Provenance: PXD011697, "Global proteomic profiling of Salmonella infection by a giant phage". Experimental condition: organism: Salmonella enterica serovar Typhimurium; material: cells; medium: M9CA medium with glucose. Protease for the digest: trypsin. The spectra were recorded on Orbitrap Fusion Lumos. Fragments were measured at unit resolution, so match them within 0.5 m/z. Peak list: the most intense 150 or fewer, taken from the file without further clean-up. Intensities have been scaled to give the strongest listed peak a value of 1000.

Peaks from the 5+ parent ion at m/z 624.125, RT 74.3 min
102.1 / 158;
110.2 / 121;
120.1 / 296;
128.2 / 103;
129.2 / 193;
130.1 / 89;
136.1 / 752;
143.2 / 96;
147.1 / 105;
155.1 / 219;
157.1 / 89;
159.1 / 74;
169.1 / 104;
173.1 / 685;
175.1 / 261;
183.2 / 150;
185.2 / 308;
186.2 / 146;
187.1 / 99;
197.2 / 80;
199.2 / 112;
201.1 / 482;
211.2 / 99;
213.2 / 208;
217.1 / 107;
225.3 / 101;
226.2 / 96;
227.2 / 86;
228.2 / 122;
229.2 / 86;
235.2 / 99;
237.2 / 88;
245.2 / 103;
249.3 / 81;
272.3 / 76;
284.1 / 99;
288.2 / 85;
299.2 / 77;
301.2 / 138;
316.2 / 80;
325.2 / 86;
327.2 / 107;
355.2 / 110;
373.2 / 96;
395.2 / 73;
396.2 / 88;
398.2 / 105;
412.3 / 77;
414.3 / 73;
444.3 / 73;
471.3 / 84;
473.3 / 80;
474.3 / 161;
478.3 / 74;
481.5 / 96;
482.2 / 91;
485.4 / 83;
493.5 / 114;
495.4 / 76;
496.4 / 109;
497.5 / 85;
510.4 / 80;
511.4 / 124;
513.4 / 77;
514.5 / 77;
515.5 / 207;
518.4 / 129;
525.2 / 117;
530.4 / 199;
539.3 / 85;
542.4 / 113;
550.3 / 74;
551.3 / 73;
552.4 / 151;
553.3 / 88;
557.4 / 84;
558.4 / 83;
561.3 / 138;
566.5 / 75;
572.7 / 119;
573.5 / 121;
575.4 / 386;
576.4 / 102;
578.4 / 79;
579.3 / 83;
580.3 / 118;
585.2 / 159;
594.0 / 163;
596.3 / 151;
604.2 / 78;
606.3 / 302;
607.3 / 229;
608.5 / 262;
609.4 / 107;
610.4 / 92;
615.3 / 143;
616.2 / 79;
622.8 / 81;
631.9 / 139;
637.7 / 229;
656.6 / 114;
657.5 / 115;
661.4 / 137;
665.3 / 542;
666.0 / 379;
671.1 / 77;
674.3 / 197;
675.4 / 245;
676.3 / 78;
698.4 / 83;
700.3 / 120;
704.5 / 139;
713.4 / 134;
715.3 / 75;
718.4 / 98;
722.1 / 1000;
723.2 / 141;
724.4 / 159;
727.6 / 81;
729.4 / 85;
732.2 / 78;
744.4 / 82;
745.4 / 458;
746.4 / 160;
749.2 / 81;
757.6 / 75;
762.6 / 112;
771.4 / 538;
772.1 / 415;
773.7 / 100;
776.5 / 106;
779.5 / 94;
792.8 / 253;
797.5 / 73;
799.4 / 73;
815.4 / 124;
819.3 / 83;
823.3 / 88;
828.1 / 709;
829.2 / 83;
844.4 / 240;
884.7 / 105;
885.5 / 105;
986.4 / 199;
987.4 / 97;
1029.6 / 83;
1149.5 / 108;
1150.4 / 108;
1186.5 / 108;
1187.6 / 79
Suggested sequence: AEYTPHVDTGDYIIVLNADK[Carbamidomethyl]VAVTGNKR (prob. 0.75)
Neutral mass: 3115.589 Da
Matched peaks: y1+ 175.1, y4+ 474.3, y5+ 575.4, y7+ 745.4, y8+ 844.4, y9+ 1029.6, y12++ 665.3, y13++ 722.1, y14++ 771.4, y15++ 828.1, y16++ 884.7, b2+ 201.1, b11+ 1186.5, b11++ 594.0, b12++ 675.4, y1-H2O+ 157.1, y5-H2O+ 557.4, a2+ 173.1, immonium Y 136.1, y5+ 13C 576.4, y7+ 13C 746.4, b11+ 13C 1187.6